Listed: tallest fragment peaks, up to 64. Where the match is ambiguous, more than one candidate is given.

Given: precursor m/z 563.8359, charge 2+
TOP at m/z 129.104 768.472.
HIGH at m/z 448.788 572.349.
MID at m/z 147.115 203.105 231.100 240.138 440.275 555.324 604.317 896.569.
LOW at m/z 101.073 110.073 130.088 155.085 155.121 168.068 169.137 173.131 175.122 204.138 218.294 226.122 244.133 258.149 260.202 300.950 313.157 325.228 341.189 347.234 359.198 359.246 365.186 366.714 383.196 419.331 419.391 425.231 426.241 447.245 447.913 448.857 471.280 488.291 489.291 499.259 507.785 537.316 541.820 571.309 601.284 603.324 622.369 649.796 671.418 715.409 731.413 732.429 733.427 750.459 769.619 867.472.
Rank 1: TEKPVPQSLK
Confidence: almost certain
Competing matches: none found
Modified residues: none
Chemical formula: C50H87N13O16
Monoisotopic mass: 1125.6394 Da
Mass error: +15.8 ppm
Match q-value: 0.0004
Protein's organism: Carnobacterium divergens
Residues the ladder does not order: T1-E2, P6-Q7
Assigned peaks: 101.073 (imm(Q)); 129.104 (y1-H2O+); 130.088 (y1-NH3+); 147.115 (y1+); 203.105 (a2+); 226.122 (int(PQ)); 231.100 (b2+); 240.138 (int(EK-H2O)); 258.149 (int(EK)); 260.202 (y2+); 313.157 (int(PQS)); 325.228 (int(KPV)); 341.189 (b3-H2O+); 347.234 (y3+); 359.198 (b3+); 425.231 (b8-H2O++); 426.241 (int(PQSL)); 440.275 (y8-NH3++); 448.788 (y8++); 537.316 (b5-H2O+); 555.324 (b5+); 572.349 (y5+); 622.369 (int(PVPQSL)); 671.418 (y6+); 750.459 (y7-H2O+); 768.472 (y7+); 867.472 (b8+); 896.569 (y8+)

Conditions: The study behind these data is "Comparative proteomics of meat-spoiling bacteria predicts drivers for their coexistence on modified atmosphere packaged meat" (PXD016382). Sample conditions: material: bacterial cells; medium: meat simulation medium; time: exponential growth phase. Protease: trypsin. Fragmentation was carried out by HCD, with Q Exactive HF-X as the instrument.